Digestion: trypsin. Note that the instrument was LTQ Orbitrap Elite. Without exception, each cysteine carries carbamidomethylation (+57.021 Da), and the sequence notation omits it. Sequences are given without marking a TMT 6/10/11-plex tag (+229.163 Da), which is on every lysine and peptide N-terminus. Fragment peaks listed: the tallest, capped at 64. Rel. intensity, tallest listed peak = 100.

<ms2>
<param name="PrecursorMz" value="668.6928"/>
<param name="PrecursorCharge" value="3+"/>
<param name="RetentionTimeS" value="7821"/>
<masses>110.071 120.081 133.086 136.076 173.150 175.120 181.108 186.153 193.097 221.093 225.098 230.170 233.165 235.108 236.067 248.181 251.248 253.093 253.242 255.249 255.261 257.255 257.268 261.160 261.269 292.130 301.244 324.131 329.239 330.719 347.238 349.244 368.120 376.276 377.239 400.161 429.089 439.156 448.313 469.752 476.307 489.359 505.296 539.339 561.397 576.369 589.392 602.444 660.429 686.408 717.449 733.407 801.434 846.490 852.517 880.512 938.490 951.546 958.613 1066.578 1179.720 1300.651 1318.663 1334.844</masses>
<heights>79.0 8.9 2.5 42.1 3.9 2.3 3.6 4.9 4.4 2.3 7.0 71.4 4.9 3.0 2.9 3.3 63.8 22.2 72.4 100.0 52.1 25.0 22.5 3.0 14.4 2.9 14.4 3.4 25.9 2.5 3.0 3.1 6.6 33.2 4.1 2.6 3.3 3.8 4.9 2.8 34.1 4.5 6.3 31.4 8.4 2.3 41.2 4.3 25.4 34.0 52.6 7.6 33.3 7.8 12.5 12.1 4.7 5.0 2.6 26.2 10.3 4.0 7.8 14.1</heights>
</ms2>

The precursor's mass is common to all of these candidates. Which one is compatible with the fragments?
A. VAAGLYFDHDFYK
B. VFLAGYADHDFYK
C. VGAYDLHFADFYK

Candidate B: VFLAGYADHDFYK.

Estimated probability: 99%
Peak labels: 110.07 = imm(H) | 120.08 = imm(F) | 136.08 = imm(Y) | 193.10 = internal-GY-CO | 221.09 = internal-GY | 225.10 = internal-DH-CO | 230.17 = whole tag | 233.17 = internal-FL-CO | 235.11 = internal-YA | 253.09 = internal-DH | 261.16 = internal-FL | 292.13 = internal-AGY | 301.24 = a1 | 324.13 = internal-ADH | 329.24 = b1 | 368.12 = internal-DHD | 376.28 = y1 | 400.16 = internal-HDF | 439.16 = internal-ADHD | 448.31 = a2 | 469.75 = y5^2 | 476.31 = b2 | 539.34 = y2 | 561.40 = a3 | 589.39 = b3 | 660.43 = b4 | 686.41 = y3 | 717.45 = b5 | 801.43 = y4 | 852.52 = a6 | 880.51 = b6 | 938.49 = y5 | 951.55 = b7 | 1066.58 = b8 | 1300.65 = b10-H2O | 1318.66 = b10